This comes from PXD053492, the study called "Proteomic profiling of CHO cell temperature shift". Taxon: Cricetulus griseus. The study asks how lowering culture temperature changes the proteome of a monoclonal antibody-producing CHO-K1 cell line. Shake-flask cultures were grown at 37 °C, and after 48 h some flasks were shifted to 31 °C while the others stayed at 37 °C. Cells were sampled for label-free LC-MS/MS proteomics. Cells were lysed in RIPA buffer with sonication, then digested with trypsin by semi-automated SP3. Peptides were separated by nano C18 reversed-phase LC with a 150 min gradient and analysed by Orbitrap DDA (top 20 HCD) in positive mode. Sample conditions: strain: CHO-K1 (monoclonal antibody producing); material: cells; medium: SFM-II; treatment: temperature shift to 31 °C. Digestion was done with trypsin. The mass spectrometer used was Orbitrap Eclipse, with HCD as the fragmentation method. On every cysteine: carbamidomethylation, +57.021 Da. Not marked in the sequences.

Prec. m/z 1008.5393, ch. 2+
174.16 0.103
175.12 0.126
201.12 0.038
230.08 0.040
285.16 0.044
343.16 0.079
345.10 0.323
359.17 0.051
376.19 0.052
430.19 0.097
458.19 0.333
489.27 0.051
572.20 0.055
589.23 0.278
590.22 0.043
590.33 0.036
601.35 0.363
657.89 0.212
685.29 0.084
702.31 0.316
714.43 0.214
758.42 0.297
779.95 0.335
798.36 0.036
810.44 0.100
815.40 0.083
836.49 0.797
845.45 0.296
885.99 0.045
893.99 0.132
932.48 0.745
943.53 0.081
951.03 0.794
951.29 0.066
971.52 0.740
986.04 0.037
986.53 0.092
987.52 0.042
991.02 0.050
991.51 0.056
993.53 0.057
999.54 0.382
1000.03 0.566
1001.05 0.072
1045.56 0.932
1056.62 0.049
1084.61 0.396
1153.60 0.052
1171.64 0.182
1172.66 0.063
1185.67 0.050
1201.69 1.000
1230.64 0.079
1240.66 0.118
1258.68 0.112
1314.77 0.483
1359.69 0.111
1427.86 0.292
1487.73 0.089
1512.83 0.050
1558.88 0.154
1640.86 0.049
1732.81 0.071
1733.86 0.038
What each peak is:
- 1201.69: y11
- 836.49: y15^2+
- 951.03: y17^2+
- 1000.03: prec-NH3^2+
- 1314.77: y12
- 999.54: prec-H2O^2+
- 601.35: y11^2+
- 779.95: y14^2+
- 458.19: b4
- 345.10: b3
- 702.31: b6
- 1427.86: y13
- 589.23: b5
- 714.43: y13^2+
- 657.89: y12^2+
- 1558.88: y14
- 893.99: y16^2+
- 175.12: y1
- 430.19: a4
- 685.29: b6-NH3
- 815.40: b7
- 343.16: internal-NDI
- 572.20: b5-NH3
- 376.19: y3
- 489.27: y4
- 359.17: y3-NH3
- 1640.86: b15
- 230.08: b2
- 201.12: internal-VT
- 590.33: y5
- 798.36: b7-NH3
Peptide call: DNDIMLIKLASP(+15.99)VTLNSR (confident)
Elemental formula: C86H150N24O29S
Precursor neutral mass: 2015.064 Da
Residues whose order the peaks leave open: K8-V13, N16-S17